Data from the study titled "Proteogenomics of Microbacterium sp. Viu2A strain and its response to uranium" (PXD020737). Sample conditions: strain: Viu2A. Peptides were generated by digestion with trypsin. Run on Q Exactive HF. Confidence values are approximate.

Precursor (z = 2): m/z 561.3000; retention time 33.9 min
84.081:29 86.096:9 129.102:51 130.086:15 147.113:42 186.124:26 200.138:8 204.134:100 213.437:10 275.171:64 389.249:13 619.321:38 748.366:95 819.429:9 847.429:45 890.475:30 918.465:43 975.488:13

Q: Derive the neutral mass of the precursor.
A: The expression (m/z − 1.00728) × 2 evaluates to 1120.585 Da.

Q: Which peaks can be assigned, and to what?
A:
| m/z | ion |
|---|---|
| 147.11 | y1 +K |
| 204.13 | y2 +G |
| 275.17 | y3 +A |
| 619.32 | b5 |
| 748.37 | b6 +E |
| 847.43 | b7 +V |
| 918.47 | b8 +A |
| 975.49 | b9 +G |
| 129.10 | y1-H2O |
| 130.09 | y1-NH3 |
| 186.12 | y2-H2O |
| 819.43 | a7 |
| 890.48 | a8 |
| 84.08 | Imm-K-NH3 |
| 86.10 | Imm-L/I |

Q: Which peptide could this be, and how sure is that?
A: RAYLDEVAGK
Conf.: almost certain

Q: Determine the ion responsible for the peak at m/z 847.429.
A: m/z: 847.429 | Ion: b7 | Description: the first 7 residues (RAYLDEV), charge 1+

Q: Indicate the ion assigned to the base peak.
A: m/z: 204.134 | Ion: y2 | Description: the last 2 residues (GK), charge 1+

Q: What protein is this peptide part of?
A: ParB/RepB/Spo0J family partition protein (PWF71_17575, A0AAJ5VB99, Microbacterium maritypicum), residues 268 to 277; the same sequence is also encoded elsewhere (other genes: 1).

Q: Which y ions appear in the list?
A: y1, y2 and y3.